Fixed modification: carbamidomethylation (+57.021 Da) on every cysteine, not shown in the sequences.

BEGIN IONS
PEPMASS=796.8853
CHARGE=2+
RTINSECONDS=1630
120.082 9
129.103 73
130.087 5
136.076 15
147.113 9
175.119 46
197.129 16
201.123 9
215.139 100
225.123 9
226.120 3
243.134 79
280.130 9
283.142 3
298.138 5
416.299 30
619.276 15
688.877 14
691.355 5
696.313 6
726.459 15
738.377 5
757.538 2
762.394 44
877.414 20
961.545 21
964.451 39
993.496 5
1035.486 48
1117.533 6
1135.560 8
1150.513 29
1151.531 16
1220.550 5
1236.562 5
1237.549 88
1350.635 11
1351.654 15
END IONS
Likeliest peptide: ELISN[Deamidated]ASDACDKIR
ID confidence: 99%
Theoretical neutral mass: 1591.7512 Da
Mass error: +3.0 ppm
Share of listed intensity explained: 68%
Bonds covered: 10 of 13
Precursor neutral mass: 1591.756 Da
Residues the ladder does not order: E1-L2, C10-D11, K12-I13
Matched peaks: 175.119 [y1]; 201.123 [internal-IS]; 215.139 [a2]; 225.123 [b2-H2O]; 243.134 [b2]; 416.299 [y3]; 619.276 [y11 2+]; 691.355 [y5]; 762.394 [y6]; 877.414 [y7]; 964.451 [y8]; 1035.486 [y9]; 1150.513 [y10]; 1237.549 [y11]; 1350.635 [y12]

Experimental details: Origin (species): Leishmania mexicana MHOM/GT/2001/U1103. The protease here was trypsin. Instrument: Q Exactive.